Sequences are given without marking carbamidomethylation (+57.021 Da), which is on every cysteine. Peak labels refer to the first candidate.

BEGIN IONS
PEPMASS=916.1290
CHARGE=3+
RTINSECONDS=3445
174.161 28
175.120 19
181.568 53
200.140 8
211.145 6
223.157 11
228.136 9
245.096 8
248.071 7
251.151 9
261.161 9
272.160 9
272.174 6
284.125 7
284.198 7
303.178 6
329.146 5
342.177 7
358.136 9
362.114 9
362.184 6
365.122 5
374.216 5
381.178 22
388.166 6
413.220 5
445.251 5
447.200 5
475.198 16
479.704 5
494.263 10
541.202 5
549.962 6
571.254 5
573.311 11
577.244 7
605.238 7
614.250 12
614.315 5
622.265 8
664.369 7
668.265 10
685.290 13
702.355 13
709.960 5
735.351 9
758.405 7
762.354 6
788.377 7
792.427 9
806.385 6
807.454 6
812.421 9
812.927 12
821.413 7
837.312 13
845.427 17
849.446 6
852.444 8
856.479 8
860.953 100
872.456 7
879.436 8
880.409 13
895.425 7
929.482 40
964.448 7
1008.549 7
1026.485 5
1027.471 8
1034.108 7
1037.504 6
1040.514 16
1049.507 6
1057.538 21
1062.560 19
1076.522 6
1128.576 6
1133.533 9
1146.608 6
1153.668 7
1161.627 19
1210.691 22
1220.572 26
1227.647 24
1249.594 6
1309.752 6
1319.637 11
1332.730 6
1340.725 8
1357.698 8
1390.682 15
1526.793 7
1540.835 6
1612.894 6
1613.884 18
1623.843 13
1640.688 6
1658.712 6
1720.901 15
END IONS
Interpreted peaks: y1 (175.120), internal PAD (284.125), y2 (303.178), internal EQA (329.146), b3 (358.136), y3 (374.216), internal PPAD (381.178), internal APLM (413.220), y4 (445.251), internal PPADI (494.263), y5 (573.311), b5 (614.250), internal PPADIK[Acetyl] (664.369), b6-17 (668.265), b6 (685.290), y6 (702.355), y14^2+ (812.421), y14^2+ isotope (812.927), b15^2+ (845.427), y15-17^2+ (852.444), y15^2+ (860.953), y7 (872.456), b8 (895.425), y8 (929.482), y9-17 (1040.514), y9 (1057.538), b11 (1220.572), y10 (1227.647), y11 (1340.725), y13 (1526.793), y14 (1623.843), y15 (1720.901)
Sequences that fit:
1) NDQQQAPLMPPADIK[Acetyl]QGK[Acetyl]EQAAQR | highly likely, 90%
PTMs: acetylation on K15 and acetylation on K18
Chemical formula: C115H188N36O40S
Monoisotopic mass: 2745.3504 Da
Precursor mass error: +5.4 ppm
Intensity explained: 44%
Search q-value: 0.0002
Taxon: Saccharomyces cerevisiae
Neutral mass: 2745.365 Da
Residues whose order the peaks leave open: N1-Q3, P7-L8, A12-D13

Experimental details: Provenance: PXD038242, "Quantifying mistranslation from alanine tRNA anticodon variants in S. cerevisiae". Organism(s): Saccharomyces cerevisiae. Sample details: material: cells; medium: medium lacking leucine and uracil. Peptides were generated by digestion with trypsin. These are HCD spectra acquired on Orbitrap Eclipse.